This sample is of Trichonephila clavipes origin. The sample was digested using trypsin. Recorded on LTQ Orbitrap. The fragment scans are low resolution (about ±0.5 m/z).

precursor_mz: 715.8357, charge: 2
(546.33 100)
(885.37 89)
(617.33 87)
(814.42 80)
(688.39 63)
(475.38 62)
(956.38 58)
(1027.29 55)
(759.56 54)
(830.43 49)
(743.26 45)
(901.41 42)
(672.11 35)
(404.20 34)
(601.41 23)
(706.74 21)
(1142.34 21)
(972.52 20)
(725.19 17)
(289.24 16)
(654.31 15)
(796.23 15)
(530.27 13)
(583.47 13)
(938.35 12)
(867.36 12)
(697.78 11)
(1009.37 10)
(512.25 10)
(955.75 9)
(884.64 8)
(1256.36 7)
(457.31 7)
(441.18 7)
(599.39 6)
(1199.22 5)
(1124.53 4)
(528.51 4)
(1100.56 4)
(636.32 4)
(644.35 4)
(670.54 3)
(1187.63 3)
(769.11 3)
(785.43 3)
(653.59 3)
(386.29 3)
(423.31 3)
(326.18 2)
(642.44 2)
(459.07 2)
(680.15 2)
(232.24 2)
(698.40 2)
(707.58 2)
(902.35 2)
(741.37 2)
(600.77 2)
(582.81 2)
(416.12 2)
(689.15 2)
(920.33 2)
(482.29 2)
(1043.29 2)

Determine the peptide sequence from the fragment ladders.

The neutral mass is 1429.657 Da for the 2+ precursor at m/z 715.8357.

The y-ion series, read from the C-terminus, with a start of 19.018 (water plus a proton):
y2 232.24: +213.22 = a gap that fits G + R, or N + V (order open)
y3 289.24: +57.00 = G
y4 404.20: +114.96 = D
y5 475.38: +71.18 = A
y6 546.33: +70.95 = A
y7 617.33: +71.00 = A
y8 688.39: +71.06 = A
y9 759.56: +71.17 = A
y10 830.43: +70.87 = A
y11 901.41: +70.98 = A
y12 972.52: +71.11 = A
y? 1100.56: +128.04 = a gap that fits K/Q, or A + G (order open)
y? 1187.63: +87.07 = S
Step from the last y ion to MH+: 243.03 = a gap that fits D + K/Q, or E + N, or G + W, or R + S (order open)

Beginning at a proton (1.007), read the b ions from the N-terminus:
b? 459.07: +458.06 = a gap of unknown composition
b? 530.27: +71.20 = A
b? 601.41: +71.14 = A
b? 672.11: +70.70 = A
b? 743.26: +71.15 = A
b? 814.42: +71.16 = A
b? 885.37: +70.95 = A
b? 956.38: +71.01 = A
b? 1027.29: +70.91 = A
b? 1142.34: +115.05 = D
Last b -> MH+ - H2O (whole peptide): 270.31 = a gap that fits N + R (order open)

What the steps support is <gap 243.03>S<gap 128.04>AAAAAAAADG<gap 213.22>; they leave the rest open.

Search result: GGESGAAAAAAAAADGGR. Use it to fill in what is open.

- GGE: calculated 243.086, observed 243.03
- GA: calculated 128.059, observed 128.04
- GR: calculated 213.123, observed 213.22
The peptide's calculated mass is 1429.655 Da.

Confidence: 0.98
Ions assigned: 232.24 y2; 289.24 y3; 386.29 y4-H2O; 404.20 y4; 441.18 b6-H2O; 457.31 y5-H2O; 459.07 b6; 475.38 y5; 512.25 b7-H2O; 530.27 b7; 546.33 y6; 583.47 b8-H2O; 599.39 y7-H2O; 601.41 b8; 617.33 y7; 644.35 a9; 654.31 b9-H2O; 672.11 b9; 688.39 y8; 706.74 precursor-H2O++; 725.19 b10-H2O; 741.37 y9-H2O; 743.26 b10; 759.56 y9; 796.23 b11-H2O; 814.42 b11; 830.43 y10; 867.36 b12-H2O; 885.37 b12; 901.41 y11; 902.35 y11 13C; 938.35 b13-H2O; 956.38 b13; 972.52 y12; 1009.37 b14-H2O; 1027.29 b14; 1100.56 y14; 1124.53 b15-H2O; 1142.34 b15; 1187.63 y15